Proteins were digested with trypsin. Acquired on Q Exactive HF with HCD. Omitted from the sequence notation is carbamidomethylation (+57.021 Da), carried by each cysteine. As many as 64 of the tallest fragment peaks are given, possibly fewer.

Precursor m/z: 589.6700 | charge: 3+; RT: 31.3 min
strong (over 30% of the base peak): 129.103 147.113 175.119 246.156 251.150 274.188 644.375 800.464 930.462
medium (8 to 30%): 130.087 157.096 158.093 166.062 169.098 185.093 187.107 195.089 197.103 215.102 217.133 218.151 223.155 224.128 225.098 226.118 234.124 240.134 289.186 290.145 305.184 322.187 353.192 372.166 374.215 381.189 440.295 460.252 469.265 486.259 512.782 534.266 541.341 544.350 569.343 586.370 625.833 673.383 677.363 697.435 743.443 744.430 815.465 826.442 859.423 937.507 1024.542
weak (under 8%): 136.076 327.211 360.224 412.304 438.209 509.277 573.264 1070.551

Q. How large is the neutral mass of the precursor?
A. It comes to 1765.988 Da, via (m/z − 1.00728) × 3.

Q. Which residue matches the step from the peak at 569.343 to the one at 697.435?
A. The distance between the peaks is 128.092, which fits the residue mass of lysine (K), 128.095.

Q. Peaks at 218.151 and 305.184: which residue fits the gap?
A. Spacing 87.033 -> serine (S), residue mass 87.032.

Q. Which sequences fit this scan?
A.
* RAVIEKPFGHDLVSAK - 99%

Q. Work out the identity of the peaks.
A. 129.103: y(1)-H2O | 130.087: y(1)-NH3 | 147.113: y(1) | 218.151: y(2) | 305.184: y(3) | 327.211: b(3) | 412.304: a(4) | 440.295: b(4) | 541.341: a(5) | 569.343: b(5) | 625.833: b(11) 2+ | 673.383: b(12)-H2O 2+ | 697.435: b(6) | 826.442: y(8) | 1070.551: y(10)